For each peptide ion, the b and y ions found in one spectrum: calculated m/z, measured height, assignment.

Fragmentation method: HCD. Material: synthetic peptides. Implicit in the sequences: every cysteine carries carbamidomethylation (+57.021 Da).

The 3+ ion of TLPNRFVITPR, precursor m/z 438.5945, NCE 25
175.12 1 y1
215.14 5 b2
243.66 1 y4^2
272.17 1 y2
373.22 1 y3
414.74 1 b7^2
444.77 1 y7^2
486.30 2 y4
501.80 2 y8^2
550.32 100 y9^2
585.37 1 y5
606.86 1 y10^2
729.40 1 b6
732.44 1 y6
828.47 1 b7

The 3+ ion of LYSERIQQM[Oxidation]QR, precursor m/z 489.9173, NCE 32
175.12 3 y1
277.15 5 b2
303.18 1 y2
364.19 1 b3
410.21 1 y6^2
450.21 1 y3
488.26 4 y7^2
552.78 4 y8^2
578.27 2 y4
596.30 100 y9^2
649.33 1 b5
677.83 50 y10^2
706.33 2 y5
819.41 1 y6
890.47 1 b7

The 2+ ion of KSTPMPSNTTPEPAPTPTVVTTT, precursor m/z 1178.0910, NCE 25
221.11 8 y2
317.18 16 b3
322.16 7 y3
545.28 49 b5
718.40 67 y7
819.40 27 b16^2
843.40 12 b8
916.50 61 y9
918.45 48 b18^2
944.45 26 b9
967.98 78 b19^2
1017.51 100 b20^2
1045.50 73 b10
1068.04 45 b21^2
1084.59 48 y11
1118.56 27 b22^2
1271.59 46 b12
1310.68 34 y13
1439.68 43 b14
1637.78 10 b16

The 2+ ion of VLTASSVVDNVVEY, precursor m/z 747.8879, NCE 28
182.08 100 y1
213.16 22 b2
311.12 44 y2
314.21 7 b3
410.19 15 y3
509.26 4 y4
559.31 5 b6
658.38 10 b7
757.45 6 b8
837.40 2 y7
872.47 5 b9
986.52 18 b10
1085.58 36 b11
1184.65 28 b12
1313.69 8 b13

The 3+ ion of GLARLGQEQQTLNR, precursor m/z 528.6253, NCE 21
171.11 19 b2
175.12 5 y1
242.15 4 b3
252.15 5 y4^2
284.68 1 b6^2
289.16 20 y2
316.18 13 y5^2
348.71 12 b7^2
380.21 16 y6^2
398.25 15 b4
402.25 39 y3
413.23 32 b8^2
444.73 9 y7^2
477.26 62 b9^2
503.29 100 y4
508.76 3 y8^2
511.34 15 b5
537.27 6 y9^2
541.29 53 b10^2
568.36 14 b6
591.81 24 b11^2
593.81 9 y10^2
631.35 100 y5
648.36 2 b12^2
671.86 9 y11^2
696.42 41 b7
705.38 2 b13^2
707.38 81 y12^2
759.41 27 y6
825.46 34 b8
888.45 11 y7
953.52 16 b9
1081.57 2 b10

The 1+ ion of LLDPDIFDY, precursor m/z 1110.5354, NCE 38
182.08 11 y1
227.18 61 b2
297.11 18 y2
342.20 100 b3
439.26 21 b4
444.18 5 y3
554.28 30 b5
667.37 9 b6
769.34 5 y6

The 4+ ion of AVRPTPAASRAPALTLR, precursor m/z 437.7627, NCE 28
164.11 1 b3^2
171.11 4 b2
175.12 7 y1
195.13 1 y3^2
212.64 1 b4^2
251.67 1 y4^2
263.16 4 b5^2
288.20 4 y2
311.69 4 b6^2
327.21 11 b3
335.72 1 y6^2
347.21 2 b7^2
371.23 1 y7^2
382.72 1 b8^2
389.25 16 y3
392.56 1 b12^3
408.58 28 y12^3
424.27 3 b4
449.29 1 y8^2
487.62 1 b15^3
492.80 22 y9^2
502.33 6 y4
504.29 2 b10^2
525.31 53 b16^3
525.31 53 b5
526.65 14 y15^3
528.32 100 y10^2
539.81 6 b11^2
559.67 7 y16^3
563.84 84 y11^2
573.37 2 y5
588.34 1 b12^2
612.36 37 y12^2
622.37 1 b6
623.85 21 b13^2
662.89 1 y13^2
670.42 4 y6
680.40 3 b14^2
693.40 5 b7
711.41 1 y14^2
741.46 3 y7
764.44 1 b8

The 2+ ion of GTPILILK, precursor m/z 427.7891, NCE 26
147.11 4 y1
159.08 12 b2
256.13 1 b3
260.20 3 y2
348.75 100 y6^2
369.21 1 b4
373.28 3 y3
399.28 1 y7^2
482.30 1 b5
486.36 15 y4
595.38 1 b6
599.45 7 y5
696.50 35 y6

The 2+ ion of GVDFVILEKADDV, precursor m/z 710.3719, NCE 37
118.09 5 y1
157.10 40 b2
233.11 10 y2
272.12 100 b3
419.19 33 b4
518.26 11 b5
547.27 43 y5
631.34 3 b6
632.33 1 y11^2
676.31 21 y6
789.40 22 y7
902.48 21 y8
1001.55 5 y9
1001.57 5 b9
1072.60 1 b10

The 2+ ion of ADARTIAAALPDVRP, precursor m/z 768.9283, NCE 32
116.07 2 y1
258.11 1 b3
272.17 2 y2
371.24 83 y3
414.21 2 b4
486.27 1 y4
515.26 1 b5
583.32 3 y5
628.34 1 b6
640.38 1 y12^2
675.90 100 y13^2
696.40 1 y6
699.38 1 b7
711.40 8 b14^2
733.41 1 y14^2
767.44 2 y7
770.42 1 b8
838.48 2 y8
841.45 2 b9
909.52 4 y9
954.54 5 b10
1022.60 2 y10
1051.59 1 b11
1123.65 3 y11
1166.62 37 b12
1265.68 1 b13

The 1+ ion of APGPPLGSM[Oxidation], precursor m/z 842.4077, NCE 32
166.05 5 y1
169.10 12 b2
226.12 9 b3
253.09 7 y2
310.11 7 y3
323.17 26 b4
420.22 7 b5
423.19 4 y4
520.24 40 y5
533.31 41 b6
590.33 21 b7
617.30 100 y6
674.32 58 y7
677.36 12 b8
771.37 43 y8

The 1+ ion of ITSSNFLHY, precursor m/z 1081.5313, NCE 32
215.14 6 b2
319.14 100 y2
432.22 19 y3
503.25 6 b5
579.29 6 y4
650.31 26 b6
763.40 7 b7
780.37 5 y6
867.40 6 y7
900.46 16 b8
968.45 3 y8

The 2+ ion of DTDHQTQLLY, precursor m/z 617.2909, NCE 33
182.08 69 y1
217.08 5 b2
295.17 22 y2
413.67 19 b7^2
469.17 12 b4
470.21 7 b8^2
526.75 6 b9^2
597.23 30 b5
698.27 26 b6
826.33 100 b7
939.42 86 b8
1052.50 12 b9

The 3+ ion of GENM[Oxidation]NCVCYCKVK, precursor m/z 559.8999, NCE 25
147.11 4 y1
187.07 22 b2
246.18 1 y2
267.66 1 y4^2
301.11 4 b3
374.28 1 y3
429.20 7 y6^2
448.15 2 b4
478.74 3 y7^2
534.31 3 y4
558.75 5 y8^2
615.78 20 y9^2
689.29 16 y10^2
697.37 4 y5
722.22 3 b6
746.31 100 y11^2
857.40 10 y6
956.47 2 y7
1230.54 1 y9